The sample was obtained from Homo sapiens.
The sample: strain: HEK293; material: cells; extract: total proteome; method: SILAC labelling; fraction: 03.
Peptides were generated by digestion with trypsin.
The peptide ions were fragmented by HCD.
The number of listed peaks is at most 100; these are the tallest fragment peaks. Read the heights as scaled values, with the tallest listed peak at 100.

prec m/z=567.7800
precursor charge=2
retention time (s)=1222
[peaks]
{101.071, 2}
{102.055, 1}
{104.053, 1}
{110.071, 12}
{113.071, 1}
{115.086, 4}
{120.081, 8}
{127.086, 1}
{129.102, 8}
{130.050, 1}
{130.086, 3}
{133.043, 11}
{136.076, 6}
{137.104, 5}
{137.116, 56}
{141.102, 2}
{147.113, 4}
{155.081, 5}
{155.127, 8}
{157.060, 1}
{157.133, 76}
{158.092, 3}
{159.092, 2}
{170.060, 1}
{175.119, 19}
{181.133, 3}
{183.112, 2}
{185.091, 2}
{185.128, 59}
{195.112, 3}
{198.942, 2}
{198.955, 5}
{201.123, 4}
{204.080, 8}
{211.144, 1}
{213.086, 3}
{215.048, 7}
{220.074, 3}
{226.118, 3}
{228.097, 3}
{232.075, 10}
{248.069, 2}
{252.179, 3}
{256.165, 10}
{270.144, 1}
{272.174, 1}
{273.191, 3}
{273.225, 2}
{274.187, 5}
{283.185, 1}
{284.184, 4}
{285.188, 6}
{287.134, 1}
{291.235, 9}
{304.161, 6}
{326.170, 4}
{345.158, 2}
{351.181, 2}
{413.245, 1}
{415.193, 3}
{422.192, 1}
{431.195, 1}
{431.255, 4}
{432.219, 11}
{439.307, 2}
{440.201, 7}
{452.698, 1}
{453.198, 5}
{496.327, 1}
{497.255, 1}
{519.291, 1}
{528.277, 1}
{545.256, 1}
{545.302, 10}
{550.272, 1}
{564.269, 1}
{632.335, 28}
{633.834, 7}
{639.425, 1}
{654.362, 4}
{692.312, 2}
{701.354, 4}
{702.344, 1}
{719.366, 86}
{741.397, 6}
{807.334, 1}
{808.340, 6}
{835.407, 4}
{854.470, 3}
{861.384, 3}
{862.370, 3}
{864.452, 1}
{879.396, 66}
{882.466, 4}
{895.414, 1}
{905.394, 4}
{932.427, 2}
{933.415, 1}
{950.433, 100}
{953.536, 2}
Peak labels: 175.119 [y1], 304.161 [y2], 432.219 [y3], 545.302 [y4], 632.335 [y5], 719.366 [y6], 879.396 [y7], 440.201 [y7++], 950.433 [y8], 185.128 [b2], 256.165 [b3], 158.092 [y1-NH3], 287.134 [y2-NH3], 415.193 [y3-NH3], 528.277 [y4-NH3], 701.354 [y6-H2O], 702.344 [y6-NH3], 351.181 [y6-H2O++], 861.384 [y7-H2O], 862.370 [y7-NH3], 431.195 [y7-H2O++], 932.427 [y8-H2O], 933.415 [y8-NH3], 157.133 [a2], 183.112 [internal-SL-H2O], 201.123 [internal-SL], 204.080 [internal-AC[+57.0215]-CO], 220.074 [internal-C[+57.0215]S-CO], 232.075 [internal-AC[+57.0215]], 248.069 [internal-C[+57.0215]S], 345.158 [internal-LAC[+57.0215]], 101.071 [imm(Q)], 102.055 [imm(E)], 133.043 [imm(C(cam))]
Sequence: ALAC[+57.0215]SSLQER (99%)
Mods: carbamidomethylation on C4
Theoretical neutral mass: 1133.5499 Da
Precursor error: -3.9 ppm
Share of listed intensity explained: 67%
Cleavages seen: 8 of 9
Protein match: Amyloid beta precursor protein binding family B member 2 (APBB2, Q92870)
Position in protein: 557-566
Organism: Homo sapiens